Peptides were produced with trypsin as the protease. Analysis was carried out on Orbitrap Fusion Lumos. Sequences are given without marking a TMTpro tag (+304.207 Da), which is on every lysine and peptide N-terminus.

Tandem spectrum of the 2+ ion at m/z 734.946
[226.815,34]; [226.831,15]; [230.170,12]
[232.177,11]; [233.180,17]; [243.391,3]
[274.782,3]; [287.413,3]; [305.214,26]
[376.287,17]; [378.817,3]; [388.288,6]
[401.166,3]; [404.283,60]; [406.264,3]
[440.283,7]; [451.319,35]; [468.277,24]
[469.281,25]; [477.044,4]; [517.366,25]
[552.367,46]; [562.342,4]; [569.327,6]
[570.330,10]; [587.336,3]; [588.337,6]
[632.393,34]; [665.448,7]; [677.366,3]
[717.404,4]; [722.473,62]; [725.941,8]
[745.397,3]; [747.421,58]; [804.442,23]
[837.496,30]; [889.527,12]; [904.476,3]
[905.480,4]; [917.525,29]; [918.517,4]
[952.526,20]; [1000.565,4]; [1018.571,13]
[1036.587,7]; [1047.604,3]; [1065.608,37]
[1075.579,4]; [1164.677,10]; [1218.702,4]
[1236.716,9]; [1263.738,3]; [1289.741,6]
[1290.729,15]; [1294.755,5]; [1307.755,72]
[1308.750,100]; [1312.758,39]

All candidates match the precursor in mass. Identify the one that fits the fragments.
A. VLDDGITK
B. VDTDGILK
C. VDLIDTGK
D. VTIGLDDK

Pick A, VLDDGITK. Count of matched b and y ions: 14 for A, 5 for B, 6 for C and 4 for D.

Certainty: firm
Identified fragments: 451.319 (y1), 552.367 (y2), 665.448 (y3), 722.473 (y4), 837.496 (y5), 952.526 (y6), 1065.608 (y7), 404.283 (b1), 517.366 (b2), 632.393 (b3), 747.421 (b4), 804.442 (b5), 917.525 (b6), 1018.571 (b7), 1047.604 (y7-18), 1000.565 (b7-18), 376.287 (a1), 889.527 (a6), 725.941 (parent-18^2), 401.166 (internal LDDG), 305.214 (intact tag)